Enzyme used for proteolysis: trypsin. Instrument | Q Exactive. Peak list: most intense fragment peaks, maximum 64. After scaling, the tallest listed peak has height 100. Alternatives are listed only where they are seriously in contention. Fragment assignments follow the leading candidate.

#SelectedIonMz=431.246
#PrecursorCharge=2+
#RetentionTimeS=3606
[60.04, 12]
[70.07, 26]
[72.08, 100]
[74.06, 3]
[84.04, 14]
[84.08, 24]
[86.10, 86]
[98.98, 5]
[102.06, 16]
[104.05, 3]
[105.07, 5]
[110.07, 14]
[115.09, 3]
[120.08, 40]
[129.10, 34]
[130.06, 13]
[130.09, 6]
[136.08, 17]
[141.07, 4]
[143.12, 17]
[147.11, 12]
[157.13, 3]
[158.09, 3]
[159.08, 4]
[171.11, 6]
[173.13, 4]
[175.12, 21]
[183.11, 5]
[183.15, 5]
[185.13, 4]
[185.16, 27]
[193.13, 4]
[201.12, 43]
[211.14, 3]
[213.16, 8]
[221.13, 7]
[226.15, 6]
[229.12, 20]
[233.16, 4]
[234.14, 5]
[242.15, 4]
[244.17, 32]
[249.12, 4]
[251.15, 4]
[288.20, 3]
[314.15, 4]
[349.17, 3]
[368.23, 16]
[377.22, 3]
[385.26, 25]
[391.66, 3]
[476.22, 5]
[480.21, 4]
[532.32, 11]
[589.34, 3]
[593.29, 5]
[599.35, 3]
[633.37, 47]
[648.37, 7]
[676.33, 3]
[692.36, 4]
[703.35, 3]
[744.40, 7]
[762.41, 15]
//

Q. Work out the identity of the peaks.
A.
175.12	y1 +R
288.20	y2 +L
385.26	y3 +P
532.32	y4 +F
633.37	y5 +T
762.41	y6 +E
229.12	b2 +VE
158.09	y1-NH3
368.23	y3-NH3
744.40	y6-H2O
201.12	a2
183.15	int. PL-CO
211.14	int. PL
221.13	int. TF-CO
249.12	int. TF
70.07	imm P
72.08	imm V
74.06	imm T
84.04	imm E-H2O
86.10	imm L/I
102.06	imm E
120.08	imm F

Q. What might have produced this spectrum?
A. VETFPLR
Conf.: near certain

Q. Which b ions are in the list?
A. b2.

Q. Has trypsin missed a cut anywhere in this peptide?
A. Missed sites: 0.